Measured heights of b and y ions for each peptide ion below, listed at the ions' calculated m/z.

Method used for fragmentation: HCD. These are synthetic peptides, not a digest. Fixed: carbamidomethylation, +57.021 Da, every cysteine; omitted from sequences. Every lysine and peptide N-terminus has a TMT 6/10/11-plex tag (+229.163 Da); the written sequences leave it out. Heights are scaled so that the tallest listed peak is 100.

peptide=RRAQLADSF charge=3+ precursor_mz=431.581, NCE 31
166.086 / 41 = y(1), 253.118 / 8 = y(2)
371.238 / 4 = b(4)++, 427.780 / 4 = b(5)++
463.298 / 14 = b(6)++, 520.812 / 100 = b(7)++
564.328 / 16 = b(8)++

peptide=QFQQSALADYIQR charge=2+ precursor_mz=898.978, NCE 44
175.119 / 65 = y(1), 303.178 / 16 = y(2)
358.229 / 100 = b(1), 383.198 / 7 = y(6)++
416.262 / 4 = y(3), 505.297 / 33 = b(2)
579.325 / 70 = y(4), 633.356 / 26 = b(3)
694.352 / 4 = y(5), 761.414 / 11 = b(4)
765.389 / 4 = y(6), 848.446 / 11 = b(5)
878.473 / 3 = y(7), 919.484 / 11 = b(6)
949.510 / 3 = y(8), 1032.568 / 3 = b(7)
1036.542 / 3 = y(9), 1103.605 / 1 = b(8)
1164.601 / 1 = y(10), 1218.632 / 5 = b(9)

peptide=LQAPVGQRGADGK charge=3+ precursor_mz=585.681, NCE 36
343.254 / 24 = b(1), 376.276 / 7 = y(1)
416.746 / 1 = y(6)++, 433.297 / 76 = y(2)
471.313 / 23 = b(2), 509.286 / 2 = y(8)++
540.330 / 15 = b(8)++, 542.350 / 36 = b(3)
548.324 / 17 = y(3), 558.820 / 2 = y(9)++
604.359 / 4 = b(10)++, 607.346 / 23 = y(10)++
619.361 / 7 = y(4), 639.403 / 2 = b(4)
642.865 / 20 = y(11)++, 661.873 / 100 = b(11)++
676.383 / 30 = y(5), 690.383 / 2 = b(12)++
706.894 / 30 = y(12)++, 738.471 / 19 = b(5)
795.493 / 11 = b(6), 923.551 / 7 = b(7)
1213.685 / 4 = y(10)

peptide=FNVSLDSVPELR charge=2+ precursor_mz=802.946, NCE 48
175.119 / 100 = y(1), 288.203 / 99 = y(2)
377.239 / 54 = b(1), 417.246 / 3 = y(3)
491.282 / 90 = b(2), 514.298 / 35 = y(4)
590.350 / 42 = b(3), 613.367 / 7 = y(5)
677.382 / 37 = b(4), 700.399 / 56 = y(6)
790.466 / 7 = b(5), 815.426 / 5 = y(7)
905.493 / 49 = b(6), 928.510 / 3 = y(8)
992.525 / 12 = b(7), 1015.542 / 5 = y(9)
1091.593 / 3 = b(8), 1114.610 / 3 = y(10)

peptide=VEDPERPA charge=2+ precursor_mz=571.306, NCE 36
187.108 / 11 = y(2), 329.239 / 7 = b(1)
343.209 / 7 = y(3), 458.281 / 7 = b(2)
478.256 / 11 = b(6)++, 569.304 / 98 = y(5)
573.308 / 100 = b(3), 670.361 / 2 = b(4)
684.331 / 3 = y(6), 799.404 / 8 = b(5)
813.374 / 4 = y(7)

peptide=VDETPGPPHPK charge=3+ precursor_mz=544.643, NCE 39
237.168 / 2 = y(2)++, 305.697 / 6 = y(3)++
329.239 / 3 = b(1), 354.224 / 2 = y(4)++
376.276 / 12 = y(1), 402.750 / 11 = y(5)++
431.261 / 2 = y(6)++, 444.266 / 11 = b(2)
473.328 / 100 = y(2), 479.787 / 5 = y(7)++
530.311 / 1 = y(8)++, 573.308 / 12 = b(3)
580.301 / 1 = b(9)++, 610.387 / 5 = y(3)
674.356 / 20 = b(4), 707.440 / 9 = y(4)
804.493 / 1 = y(5), 828.430 / 32 = b(6)
861.514 / 1 = y(6)

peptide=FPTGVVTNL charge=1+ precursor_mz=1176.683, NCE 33
246.145 / 3 = y(2), 347.193 / 4 = y(3)
377.239 / 100 = b(1), 446.261 / 2 = y(4)
474.291 / 8 = b(2), 575.339 / 18 = b(3)
632.361 / 38 = b(4), 731.429 / 79 = b(5)
800.451 / 30 = y(8), 830.497 / 47 = b(6)
931.545 / 19 = b(7), 1045.588 / 14 = b(8)

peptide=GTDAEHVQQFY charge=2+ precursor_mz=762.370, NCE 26
182.081 / 5 = y(1), 329.150 / 4 = y(2)
420.706 / 32 = b(6)++, 457.208 / 4 = y(3)
470.240 / 23 = b(7)++, 503.266 / 13 = b(3)
534.270 / 57 = b(8)++, 574.303 / 3 = b(4)
585.267 / 6 = y(4), 598.299 / 100 = b(9)++
671.833 / 68 = b(10)++, 703.346 / 23 = b(5)
821.394 / 6 = y(6), 840.405 / 40 = b(6)
939.473 / 44 = b(7), 1021.474 / 2 = y(8)
1067.532 / 20 = b(8), 1195.590 / 2 = b(9)